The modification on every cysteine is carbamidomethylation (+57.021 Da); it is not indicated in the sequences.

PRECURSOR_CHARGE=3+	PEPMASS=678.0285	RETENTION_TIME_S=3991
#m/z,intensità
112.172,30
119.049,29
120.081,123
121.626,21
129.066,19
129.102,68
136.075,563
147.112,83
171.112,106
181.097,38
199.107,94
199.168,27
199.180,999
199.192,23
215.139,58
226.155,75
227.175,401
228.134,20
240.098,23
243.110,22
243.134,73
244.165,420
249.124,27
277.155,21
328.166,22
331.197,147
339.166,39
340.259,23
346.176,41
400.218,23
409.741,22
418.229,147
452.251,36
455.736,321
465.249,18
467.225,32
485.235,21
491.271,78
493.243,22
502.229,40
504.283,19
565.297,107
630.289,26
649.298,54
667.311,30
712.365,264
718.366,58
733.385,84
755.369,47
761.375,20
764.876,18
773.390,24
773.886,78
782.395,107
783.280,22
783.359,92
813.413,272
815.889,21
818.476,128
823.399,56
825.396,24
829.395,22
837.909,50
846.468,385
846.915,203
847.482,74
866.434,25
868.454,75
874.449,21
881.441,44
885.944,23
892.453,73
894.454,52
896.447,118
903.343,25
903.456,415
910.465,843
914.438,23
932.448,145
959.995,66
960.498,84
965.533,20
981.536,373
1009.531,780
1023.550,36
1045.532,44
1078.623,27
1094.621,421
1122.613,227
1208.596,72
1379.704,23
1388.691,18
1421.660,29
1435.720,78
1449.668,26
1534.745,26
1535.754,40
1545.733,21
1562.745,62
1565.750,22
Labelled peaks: no assignments
Proposed sequence: no confident match
Observed mass: 2031.064 Da

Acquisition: Sample details: organism: Brassica napus; material: rapeseed protein isolate; extract: alkaline extraction, acid precipitation, soluble at pH 7.2, ultrafiltration 3 kDa. The digest was prepared with trypsin. MS instrument: Orbitrap Exploris 480 | fragmentation: HCD.